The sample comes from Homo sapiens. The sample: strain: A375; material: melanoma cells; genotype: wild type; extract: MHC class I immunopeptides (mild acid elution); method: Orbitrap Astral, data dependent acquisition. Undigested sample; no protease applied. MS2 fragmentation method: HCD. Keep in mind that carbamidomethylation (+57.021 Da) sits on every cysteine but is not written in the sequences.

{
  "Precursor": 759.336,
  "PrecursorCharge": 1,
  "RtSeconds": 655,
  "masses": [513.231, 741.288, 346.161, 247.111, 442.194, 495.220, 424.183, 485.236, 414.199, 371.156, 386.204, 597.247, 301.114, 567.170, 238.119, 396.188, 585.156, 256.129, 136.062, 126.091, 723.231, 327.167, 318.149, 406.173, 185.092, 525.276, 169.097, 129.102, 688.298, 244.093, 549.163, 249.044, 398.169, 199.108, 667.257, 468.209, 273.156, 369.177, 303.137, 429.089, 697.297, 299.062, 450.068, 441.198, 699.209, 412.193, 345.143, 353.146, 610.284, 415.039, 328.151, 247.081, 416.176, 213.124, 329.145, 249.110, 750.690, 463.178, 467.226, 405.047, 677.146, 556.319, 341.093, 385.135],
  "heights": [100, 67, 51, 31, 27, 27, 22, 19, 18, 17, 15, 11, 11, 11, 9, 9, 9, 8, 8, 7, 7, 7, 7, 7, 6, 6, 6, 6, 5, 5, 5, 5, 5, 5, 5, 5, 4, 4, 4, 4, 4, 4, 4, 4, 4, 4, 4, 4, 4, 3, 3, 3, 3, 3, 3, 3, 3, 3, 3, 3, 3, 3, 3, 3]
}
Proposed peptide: APSADAPM (0.99)
Modifications: none; Molecular formula: C31H50N8O12S; Calculated mass: 758.3269 Da; Backbone bonds with an ion: 7 of 7; Protein match: Glyceraldehyde-3-phosphate dehydrogenase (GAPDH, P04406); Location: 123-130; Species: Homo sapiens
Fragment matches: 169.097 is b(2), 247.111 is y(2), 256.129 is b(3), 318.149 is y(3), 327.167 is b(4), 345.143 is int SADA, 371.156 is int PSAD, 414.199 is a(5), 424.183 is b(5)-H2O, 442.194 is b(5), 485.236 is a(6), 495.220 is b(6)-H2O, 513.231 is b(6), 610.284 is b(7), 688.298 is y(7)